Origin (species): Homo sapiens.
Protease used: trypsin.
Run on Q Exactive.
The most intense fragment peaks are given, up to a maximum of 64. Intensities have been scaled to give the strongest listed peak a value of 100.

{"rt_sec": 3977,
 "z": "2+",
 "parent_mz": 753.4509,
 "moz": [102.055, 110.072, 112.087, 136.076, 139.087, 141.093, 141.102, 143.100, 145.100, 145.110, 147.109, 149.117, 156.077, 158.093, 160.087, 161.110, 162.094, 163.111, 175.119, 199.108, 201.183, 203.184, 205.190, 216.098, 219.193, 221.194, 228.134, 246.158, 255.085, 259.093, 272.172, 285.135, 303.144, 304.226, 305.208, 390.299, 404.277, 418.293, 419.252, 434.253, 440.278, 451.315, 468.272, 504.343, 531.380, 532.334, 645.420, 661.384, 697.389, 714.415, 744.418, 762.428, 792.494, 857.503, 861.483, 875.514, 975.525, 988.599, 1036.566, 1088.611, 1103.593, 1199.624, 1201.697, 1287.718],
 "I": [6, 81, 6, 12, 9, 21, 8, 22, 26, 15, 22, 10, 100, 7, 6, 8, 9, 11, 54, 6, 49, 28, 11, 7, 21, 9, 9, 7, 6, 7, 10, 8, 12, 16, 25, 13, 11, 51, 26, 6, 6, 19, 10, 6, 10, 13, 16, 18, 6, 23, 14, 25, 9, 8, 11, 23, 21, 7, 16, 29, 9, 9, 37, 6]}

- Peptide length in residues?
  It has 10 residues.

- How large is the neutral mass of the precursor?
  1504.887 Da, which is the difference m/z − 1.00728 multiplied by 2.

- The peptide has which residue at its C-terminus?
  R, arginine.

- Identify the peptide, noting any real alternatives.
  [+304.2054]-LLNFPTIVER
Est. probability: 99%

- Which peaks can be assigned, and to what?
  102.055	immonium E
112.087	immonium R-NH3
158.093	y1-NH3
175.119	y1
390.299	a1
418.293	b1
531.380	b2
645.420	b3
697.389	y6-NH3
714.415	y6
792.494	b4
861.483	y7
975.525	y8
1088.611	y9

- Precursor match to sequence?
  The calculated m/z is 753.4533, so the error is -3.2 ppm.